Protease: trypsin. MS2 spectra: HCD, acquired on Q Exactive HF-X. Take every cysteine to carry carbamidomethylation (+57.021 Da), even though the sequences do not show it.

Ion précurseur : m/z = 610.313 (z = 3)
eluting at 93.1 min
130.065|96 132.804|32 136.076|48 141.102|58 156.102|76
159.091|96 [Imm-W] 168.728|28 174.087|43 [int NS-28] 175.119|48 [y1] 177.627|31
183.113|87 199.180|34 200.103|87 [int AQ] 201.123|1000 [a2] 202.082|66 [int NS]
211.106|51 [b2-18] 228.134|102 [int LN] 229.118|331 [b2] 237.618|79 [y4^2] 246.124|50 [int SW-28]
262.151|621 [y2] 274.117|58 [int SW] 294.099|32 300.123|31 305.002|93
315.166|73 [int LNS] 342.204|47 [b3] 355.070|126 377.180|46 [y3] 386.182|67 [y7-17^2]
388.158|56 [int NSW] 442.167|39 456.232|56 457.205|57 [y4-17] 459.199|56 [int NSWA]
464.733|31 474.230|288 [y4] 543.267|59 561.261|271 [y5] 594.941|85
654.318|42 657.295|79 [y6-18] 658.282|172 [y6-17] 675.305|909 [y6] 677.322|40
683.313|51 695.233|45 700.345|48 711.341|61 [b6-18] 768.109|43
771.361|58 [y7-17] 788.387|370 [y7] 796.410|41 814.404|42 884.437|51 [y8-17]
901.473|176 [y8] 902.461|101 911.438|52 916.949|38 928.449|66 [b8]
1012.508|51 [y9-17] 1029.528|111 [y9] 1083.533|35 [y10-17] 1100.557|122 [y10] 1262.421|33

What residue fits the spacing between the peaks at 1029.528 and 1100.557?
The gap amounts to 71.029; the matching residue is alanine (A) at residue mass 71.037.

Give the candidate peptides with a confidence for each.
DILNSWAQLLNSPDSR, probability 99%

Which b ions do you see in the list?
b2, b3 and b8.